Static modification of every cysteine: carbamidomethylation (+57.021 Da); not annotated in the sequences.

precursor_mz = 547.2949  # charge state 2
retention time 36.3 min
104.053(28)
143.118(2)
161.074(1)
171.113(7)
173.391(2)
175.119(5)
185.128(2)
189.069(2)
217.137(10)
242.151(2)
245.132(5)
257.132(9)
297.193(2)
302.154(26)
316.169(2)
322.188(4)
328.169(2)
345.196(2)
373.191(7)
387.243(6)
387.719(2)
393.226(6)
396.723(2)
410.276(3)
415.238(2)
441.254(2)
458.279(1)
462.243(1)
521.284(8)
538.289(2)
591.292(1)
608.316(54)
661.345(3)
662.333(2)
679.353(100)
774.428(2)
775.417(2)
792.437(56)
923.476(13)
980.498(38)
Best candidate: LGMLASQAFR (confidence 0.99)
Modified residues: none
Precursor mass error: +0.2 ppm
Backbone bonds with an ion: 9 of 9
Taxon: Ferrimicrobium acidiphilum
Stretches of unproven order: none
Assignments:
- y6, 679.353
- y7, 792.437
- y5, 608.316
- y9, 980.498
- imm(M), 104.053
- b3, 302.154
- y8, 923.476
- internal-ML-CO, 217.137
- y4, 521.284
- b2, 171.113
- internal-GMLA, 373.191
- y3, 393.226
- a4, 387.243
- y1, 175.119
- internal-ML, 245.132
- y2, 322.188
- y6-H2O, 661.345
- y6-NH3, 662.333
- b4, 415.238
- internal-GM, 189.069
- y7 2+, 396.723
- a2, 143.118
- y7-H2O, 774.428
- internal-MLA, 316.169
- precursor-H2O 2+, 538.289
- y7-NH3, 775.417
- y7-H2O 2+, 387.719
- internal-LA, 185.128
- internal-GM-CO, 161.074
- y8 2+, 462.243
- y5-NH3, 591.292

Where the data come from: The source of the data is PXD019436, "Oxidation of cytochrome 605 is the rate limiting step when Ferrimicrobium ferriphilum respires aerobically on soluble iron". Species sampled: Ferrimicrobium acidiphilum DSM 19497. Peptides were generated by digestion with trypsin. The measurements used Orbitrap Fusion as the mass spectrometer and HCD for fragmentation.